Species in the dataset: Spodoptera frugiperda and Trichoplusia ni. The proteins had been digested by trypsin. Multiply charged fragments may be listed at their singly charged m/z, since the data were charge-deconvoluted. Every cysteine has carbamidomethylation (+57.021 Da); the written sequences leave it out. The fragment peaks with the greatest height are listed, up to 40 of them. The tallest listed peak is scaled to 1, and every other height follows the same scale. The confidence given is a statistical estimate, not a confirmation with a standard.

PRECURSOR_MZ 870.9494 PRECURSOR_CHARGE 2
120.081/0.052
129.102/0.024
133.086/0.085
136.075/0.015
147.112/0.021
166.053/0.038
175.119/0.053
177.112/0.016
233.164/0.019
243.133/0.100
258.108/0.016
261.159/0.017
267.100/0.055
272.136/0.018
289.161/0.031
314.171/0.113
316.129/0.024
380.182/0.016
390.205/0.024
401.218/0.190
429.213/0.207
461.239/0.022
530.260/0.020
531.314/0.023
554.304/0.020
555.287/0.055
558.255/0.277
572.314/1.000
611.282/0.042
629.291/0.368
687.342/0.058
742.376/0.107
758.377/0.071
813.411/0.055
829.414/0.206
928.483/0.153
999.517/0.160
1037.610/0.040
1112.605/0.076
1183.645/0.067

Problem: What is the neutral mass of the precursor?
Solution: It comes to 1739.884 Da, via (m/z − 1.00728) × 2.

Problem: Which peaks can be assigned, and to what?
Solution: 175.119 -> y1 +R, 289.161 -> y2 +N, 572.314 -> y5 +PSV, 687.342 -> y6 +D, 758.377 -> y7 +A, 829.414 -> y8 +A, 928.483 -> y9 +V, 999.517 -> y10 +A, 1112.605 -> y11 +L, 1183.645 -> y12 +A, 316.129 -> b3 +[Gln->pyro-Glu]-QGF, 429.213 -> b4 +L, 558.255 -> b5 +E, 629.291 -> b6 +A, 742.376 -> b7 +L, 813.411 -> b8 +A, 272.136 -> y2-NH3, 554.304 -> y5-H2O, 555.287 -> y5-NH3, 611.282 -> b6-H2O, 401.218 -> a4, 530.260 -> a5, 233.164 -> FL-CO internal, 243.133 -> LE internal, 258.108 -> AAD internal, 261.159 -> FL internal, 314.171 -> LEA internal, 390.205 -> FLE internal, 461.239 -> FLEA internal, 120.081 -> Imm-F

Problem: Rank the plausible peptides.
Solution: [Gln->pyro-Glu]-QGFLEALAVAADPSVNR (0.99)